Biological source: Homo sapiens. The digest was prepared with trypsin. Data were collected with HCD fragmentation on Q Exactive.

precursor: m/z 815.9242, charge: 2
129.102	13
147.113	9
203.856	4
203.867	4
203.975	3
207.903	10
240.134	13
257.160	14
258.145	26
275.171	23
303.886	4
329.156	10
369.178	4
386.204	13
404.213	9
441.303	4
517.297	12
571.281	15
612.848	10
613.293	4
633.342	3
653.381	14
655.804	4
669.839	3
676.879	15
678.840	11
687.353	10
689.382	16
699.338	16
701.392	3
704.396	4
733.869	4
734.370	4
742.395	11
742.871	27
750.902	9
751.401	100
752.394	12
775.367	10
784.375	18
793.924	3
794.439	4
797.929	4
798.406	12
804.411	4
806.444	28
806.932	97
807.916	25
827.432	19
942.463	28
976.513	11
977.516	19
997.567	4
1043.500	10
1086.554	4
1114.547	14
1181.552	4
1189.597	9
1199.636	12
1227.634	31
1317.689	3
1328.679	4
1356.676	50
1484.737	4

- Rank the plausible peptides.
  * GRDLEQKDTALEQK | 99%

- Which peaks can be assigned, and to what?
  129.10: y1-H2O
147.11: y1
257.16: y2-H2O
258.15: y2-NH3
275.17: y2
329.16: b3
386.20: y3-H2O
404.21: y3
517.30: y4
571.28: b5
669.84: b12-H2O++
678.84: b12++
689.38: y6
699.34: b6
733.87: b13-H2O++
734.37: b13-H2O++ 13C
742.87: b13++
804.41: y7
827.43: b7
942.46: b8
1043.50: b9
1086.55: a10
1114.55: b10
1189.60: y10
1199.64: a11
1227.63: b11
1328.68: a12
1356.68: b12
1484.74: b13

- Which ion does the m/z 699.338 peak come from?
  m/z 699.338 is labelled b6, which refers to the first 6 residues (GRDLEQ), charge 1+.

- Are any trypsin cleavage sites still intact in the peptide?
  The chain stayed uncut after R2 and K7, which makes 2.

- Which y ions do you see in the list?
  y1, y2, y3, y4, y6, y7 and y10.

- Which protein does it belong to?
  Microtubule-associated protein 1A (MAP1A, P78559), residues 1412 to 1425.